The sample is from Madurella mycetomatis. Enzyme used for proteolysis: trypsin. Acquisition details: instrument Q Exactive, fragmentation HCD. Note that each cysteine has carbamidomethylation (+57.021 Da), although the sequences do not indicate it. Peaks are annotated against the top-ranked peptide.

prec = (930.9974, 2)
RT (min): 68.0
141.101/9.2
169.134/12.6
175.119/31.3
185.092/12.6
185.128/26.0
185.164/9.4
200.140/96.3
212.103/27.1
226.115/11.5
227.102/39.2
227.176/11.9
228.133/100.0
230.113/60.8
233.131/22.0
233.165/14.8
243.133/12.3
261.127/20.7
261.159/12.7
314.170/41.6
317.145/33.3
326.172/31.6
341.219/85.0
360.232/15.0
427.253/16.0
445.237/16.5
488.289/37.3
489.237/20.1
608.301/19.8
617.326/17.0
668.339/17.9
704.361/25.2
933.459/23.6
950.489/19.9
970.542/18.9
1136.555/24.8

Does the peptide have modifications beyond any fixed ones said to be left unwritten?
Negative.

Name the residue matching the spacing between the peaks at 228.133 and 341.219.
Gap: 113.086 | Match: leucine or isoleucine (L/I) | Residue mass: 113.084

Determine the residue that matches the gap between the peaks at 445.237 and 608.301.
The spacing comes out at 163.064. That corresponds to tyrosine (Y), residue mass 163.063.

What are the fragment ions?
[(185.092, "SP internal"), (200.140, "a2"), (212.103, "y2-H2O"), (227.102, "PE internal"), (227.176, "IL internal"), (228.133, "b2"), (230.113, "y2"), (233.165, "LF-CO internal"), (261.159, "LF internal"), (317.145, "y3"), (326.172, "PEV internal"), (341.219, "b3"), (445.237, "y4"), (488.289, "b4"), (608.301, "y5"), (617.326, "PEVYK internal"), (704.361, "PEVYKS internal"), (933.459, "y8")]

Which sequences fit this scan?
NILFVINNPEVYKSPN [0.99]

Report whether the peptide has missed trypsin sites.
The peptide has 1, after K13.

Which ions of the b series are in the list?
b2, b3 and b4.

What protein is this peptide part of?
Nascent polypeptide-associated complex subunit alpha (MMYC01_209027, A0A175VTF2), residues 80 to 95.

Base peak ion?
Identity of m/z 228.133: b2 - the first 2 residues (NI), charge 1+.